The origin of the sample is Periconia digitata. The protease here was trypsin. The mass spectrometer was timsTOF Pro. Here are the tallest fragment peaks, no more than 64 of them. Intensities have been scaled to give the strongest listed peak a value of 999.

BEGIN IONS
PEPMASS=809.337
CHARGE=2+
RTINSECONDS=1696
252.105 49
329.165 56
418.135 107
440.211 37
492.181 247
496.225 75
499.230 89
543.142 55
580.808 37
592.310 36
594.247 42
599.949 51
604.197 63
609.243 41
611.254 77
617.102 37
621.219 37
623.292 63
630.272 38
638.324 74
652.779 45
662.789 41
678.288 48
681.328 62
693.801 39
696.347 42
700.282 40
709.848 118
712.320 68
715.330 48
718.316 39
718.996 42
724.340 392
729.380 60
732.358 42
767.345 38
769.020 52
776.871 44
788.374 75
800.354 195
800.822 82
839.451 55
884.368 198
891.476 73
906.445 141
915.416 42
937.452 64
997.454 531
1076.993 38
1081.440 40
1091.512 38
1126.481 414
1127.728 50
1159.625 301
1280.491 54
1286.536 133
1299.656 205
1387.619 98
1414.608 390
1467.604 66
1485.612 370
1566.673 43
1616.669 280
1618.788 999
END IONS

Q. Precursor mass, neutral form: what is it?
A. By the relation M = (m/z − 1.00728) × 2, M is 1616.659 Da.

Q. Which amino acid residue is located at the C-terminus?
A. Asparagine (N)

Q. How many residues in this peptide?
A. 13 amino acid residues.

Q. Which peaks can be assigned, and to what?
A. 252.11 -> b2 | 418.14 -> internal-EC(+57.02)Q | 492.18 -> y4 | 496.23 -> b4 | 499.23 -> b8²⁺ | 604.20 -> y5-NH3 | 611.25 -> b5 | 621.22 -> y5 | 696.35 -> a6 | 724.34 -> b6 | 800.35 -> prec-H2O²⁺ | 800.82 -> prec-NH3²⁺ | 884.37 -> b7 | 997.45 -> b8 | 1126.48 -> b9 | 1286.54 -> b10 | 1414.61 -> b11 | 1467.60 -> b12-H2O | 1485.61 -> b12

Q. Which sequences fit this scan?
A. NHIMDLC(+57.02)IEC(+57.02)QAN, 99%

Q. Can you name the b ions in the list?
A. b2, b4, b5, b6, b7, b8, b9, b10, b11 and b12.

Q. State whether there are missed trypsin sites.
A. Zero.

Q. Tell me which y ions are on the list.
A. y4 and y5.

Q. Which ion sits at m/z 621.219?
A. You are looking at y5 at m/z 621.219, which corresponds to the last 5 residues (ECQAN), charge 1+.